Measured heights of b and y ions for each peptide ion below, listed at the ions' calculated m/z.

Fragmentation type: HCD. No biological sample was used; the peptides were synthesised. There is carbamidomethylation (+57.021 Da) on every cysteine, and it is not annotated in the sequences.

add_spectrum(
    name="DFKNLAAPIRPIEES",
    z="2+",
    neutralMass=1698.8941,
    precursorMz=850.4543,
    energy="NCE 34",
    peaks={106.05: (3, "y1"), 263.10: (6, "b2"), 364.14: (2, "y3"), 391.20: (12, "b3"), 505.24: (33, "b4"), 563.82: (1, "b10^2+"), 574.27: (9, "y5"), 618.32: (20, "b5"), 689.36: (11, "b6"), 719.41: (11, "y13^2+"), 730.37: (11, "y6"), 733.41: (2, "b13^2+"), 760.40: (10, "b7"), 792.94: (3, "y14^2+"), 797.93: (3, "b14^2+"), 843.46: (3, "y7"), 940.51: (100, "y8"), 1011.55: (68, "y9"), 1082.58: (87, "y10"), 1126.64: (3, "b10"), 1195.67: (38, "y11"), 1309.71: (38, "y12")}
)

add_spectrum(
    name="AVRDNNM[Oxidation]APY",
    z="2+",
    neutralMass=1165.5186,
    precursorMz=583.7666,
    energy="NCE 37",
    peaks={171.11: (1, "b2"), 182.08: (3, "y1"), 279.13: (100, "y2"), 327.21: (3, "b3"), 335.67: (7, "b6^2+"), 350.17: (3, "y3"), 409.18: (7, "b7^2+"), 442.24: (3, "b4"), 444.70: (1, "b8^2+"), 556.28: (4, "b5"), 670.33: (31, "b6"), 817.36: (15, "b7"), 888.40: (17, "b8"), 996.42: (1, "y8")}
)

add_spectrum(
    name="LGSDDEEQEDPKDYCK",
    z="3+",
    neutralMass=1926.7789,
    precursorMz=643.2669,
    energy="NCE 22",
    peaks={171.11: (21, "b2"), 258.14: (6, "b3"), 373.17: (7, "b4"), 405.69: (53, "y6^2+"), 463.21: (6, "y7^2+"), 470.21: (5, "y3"), 488.20: (3, "b5"), 527.73: (2, "y8^2+"), 585.23: (3, "y4"), 591.76: (5, "y9^2+"), 656.28: (11, "y10^2+"), 720.80: (10, "y11^2+"), 778.31: (22, "y12^2+"), 810.38: (5, "y6"), 835.83: (19, "y13^2+"), 879.34: (73, "y14^2+"), 907.85: (100, "y15^2+"), 925.41: (3, "y7"), 1118.41: (11, "b10")}
)

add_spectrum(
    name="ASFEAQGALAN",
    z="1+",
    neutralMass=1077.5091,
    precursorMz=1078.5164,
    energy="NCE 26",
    peaks={204.10: (8, "y2"), 306.14: (4, "b3"), 317.18: (4, "y3"), 435.19: (37, "b4"), 445.24: (10, "y5"), 506.22: (31, "b5"), 573.30: (33, "y6"), 634.28: (48, "b6"), 644.34: (17, "y7"), 691.30: (48, "b7"), 762.34: (100, "b8"), 875.43: (74, "b9"), 920.45: (3, "y9"), 946.46: (42, "b10")}
)

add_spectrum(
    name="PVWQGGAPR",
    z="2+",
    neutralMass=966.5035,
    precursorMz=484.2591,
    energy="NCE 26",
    peaks={175.12: (1, "y1"), 197.13: (35, "b2"), 272.17: (3, "y2"), 343.21: (2, "y3"), 383.21: (8, "b3"), 386.20: (10, "y7^2+"), 400.23: (7, "y4"), 435.73: (1, "y8^2+"), 457.25: (38, "y5"), 511.27: (7, "b4"), 568.29: (6, "b5"), 585.31: (33, "y6"), 625.31: (1, "b6"), 696.35: (1, "b7"), 771.39: (100, "y7"), 870.46: (14, "y8")}
)

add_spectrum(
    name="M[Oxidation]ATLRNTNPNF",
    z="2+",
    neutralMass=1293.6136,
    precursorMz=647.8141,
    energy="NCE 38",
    peaks={166.09: (17, "y1"), 219.08: (46, "b2"), 280.13: (34, "y2"), 320.13: (10, "b3"), 352.18: (4, "b6^2+"), 377.18: (68, "y3"), 402.71: (8, "b7^2+"), 433.21: (2, "b4"), 459.73: (11, "b8^2+"), 491.22: (2, "y4"), 508.25: (8, "b9^2+"), 589.31: (6, "b5"), 703.36: (8, "b6"), 804.40: (19, "b7"), 862.42: (6, "y7"), 918.45: (100, "b8"), 975.50: (7, "y8"), 1015.50: (2, "b9"), 1076.55: (10, "y9"), 1129.54: (2, "b10"), 1147.59: (4, "y10")}
)

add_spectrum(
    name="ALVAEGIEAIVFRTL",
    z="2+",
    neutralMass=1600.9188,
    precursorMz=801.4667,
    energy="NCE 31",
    peaks={185.13: (93, "b2"), 284.20: (73, "b3"), 355.23: (28, "b4"), 389.25: (29, "y3"), 484.28: (19, "b5"), 536.32: (49, "y4"), 541.30: (29, "b6"), 635.39: (64, "y5"), 654.38: (18, "b7"), 735.92: (12, "b14^2+"), 748.47: (51, "y6"), 783.42: (18, "b8"), 819.51: (59, "y7"), 948.55: (86, "y8"), 1061.64: (20, "y9"), 1118.66: (100, "y10"), 1247.70: (66, "y11"), 1318.74: (56, "y12")}
)

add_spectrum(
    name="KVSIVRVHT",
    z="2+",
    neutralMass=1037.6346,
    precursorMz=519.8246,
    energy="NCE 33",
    peaks={120.07: (35, "y1"), 228.17: (12, "b2"), 257.12: (9, "y2"), 315.20: (1, "b3"), 356.19: (4, "y3"), 406.24: (5, "y7^2+"), 455.78: (4, "y8^2+"), 460.30: (22, "b8^2+"), 512.29: (5, "y4"), 611.36: (15, "y5"), 683.46: (2, "b6"), 724.45: (8, "y6"), 811.48: (100, "y7"), 910.55: (30, "y8")}
)